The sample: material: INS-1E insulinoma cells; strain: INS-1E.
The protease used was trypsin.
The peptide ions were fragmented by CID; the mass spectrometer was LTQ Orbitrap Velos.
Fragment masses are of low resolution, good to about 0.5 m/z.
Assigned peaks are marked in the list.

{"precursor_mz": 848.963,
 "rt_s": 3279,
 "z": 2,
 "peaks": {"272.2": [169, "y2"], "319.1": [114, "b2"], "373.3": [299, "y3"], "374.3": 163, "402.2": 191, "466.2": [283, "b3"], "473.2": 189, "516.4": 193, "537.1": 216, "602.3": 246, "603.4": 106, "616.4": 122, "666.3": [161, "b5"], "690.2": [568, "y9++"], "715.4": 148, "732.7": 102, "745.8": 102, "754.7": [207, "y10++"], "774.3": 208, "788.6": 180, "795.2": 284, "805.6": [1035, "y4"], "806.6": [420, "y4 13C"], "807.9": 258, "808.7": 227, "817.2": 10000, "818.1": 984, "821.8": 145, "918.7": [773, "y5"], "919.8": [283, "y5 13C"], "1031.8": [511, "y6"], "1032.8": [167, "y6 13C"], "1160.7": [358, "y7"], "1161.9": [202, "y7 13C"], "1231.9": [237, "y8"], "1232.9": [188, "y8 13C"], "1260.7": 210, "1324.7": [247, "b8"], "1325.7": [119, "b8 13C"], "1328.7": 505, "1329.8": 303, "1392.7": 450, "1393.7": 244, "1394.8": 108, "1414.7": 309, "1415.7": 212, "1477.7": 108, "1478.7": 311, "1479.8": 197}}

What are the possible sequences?
1) [Acetyl]-M[Oxidation]EFAELIK[iTRAQ8plex]TPR [near certain, 99%]

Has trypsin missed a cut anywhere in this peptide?
No cut occurred after K8, so the count is 1.